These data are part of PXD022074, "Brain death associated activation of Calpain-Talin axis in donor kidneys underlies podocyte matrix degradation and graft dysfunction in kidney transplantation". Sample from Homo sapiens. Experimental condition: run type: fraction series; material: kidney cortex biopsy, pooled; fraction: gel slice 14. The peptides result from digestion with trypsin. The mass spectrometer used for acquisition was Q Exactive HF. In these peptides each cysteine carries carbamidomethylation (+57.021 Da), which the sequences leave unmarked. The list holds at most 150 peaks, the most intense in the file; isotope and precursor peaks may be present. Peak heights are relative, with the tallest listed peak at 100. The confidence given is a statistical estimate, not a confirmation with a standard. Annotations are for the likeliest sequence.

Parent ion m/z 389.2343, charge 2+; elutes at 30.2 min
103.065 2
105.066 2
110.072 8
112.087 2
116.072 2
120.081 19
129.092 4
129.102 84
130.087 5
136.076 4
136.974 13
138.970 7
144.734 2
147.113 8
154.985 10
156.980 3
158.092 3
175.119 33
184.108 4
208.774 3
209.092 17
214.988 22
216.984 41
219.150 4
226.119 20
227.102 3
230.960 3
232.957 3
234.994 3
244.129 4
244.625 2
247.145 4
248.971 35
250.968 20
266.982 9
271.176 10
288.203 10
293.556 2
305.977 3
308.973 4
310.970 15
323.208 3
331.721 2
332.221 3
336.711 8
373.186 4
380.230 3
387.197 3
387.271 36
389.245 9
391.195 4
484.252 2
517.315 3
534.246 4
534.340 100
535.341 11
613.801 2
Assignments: 175.119 = y1 +R, 288.203 = y2 +L, 387.271 = y3 +V, 534.340 = y4 +F, 244.129 = b3 +GVS, 391.195 = b4 +F, 158.092 = y1-NH3, 271.176 = y2-NH3, 517.315 = y4-NH3, 226.119 = b3-H2O, 373.186 = b4-H2O, 129.102 = a2, 380.230 = p-H2O^2+, 219.150 = int FV-CO, 247.145 = int FV, 112.087 = imm. R-NH3, 120.081 = imm. F, 535.341 = y4 isotope
First choice: GVSFVLR (95%)
Mods: none | Theoretical neutral mass: 776.4545 Da | Mass error: -0.5 ppm | Matched intensity: 55% | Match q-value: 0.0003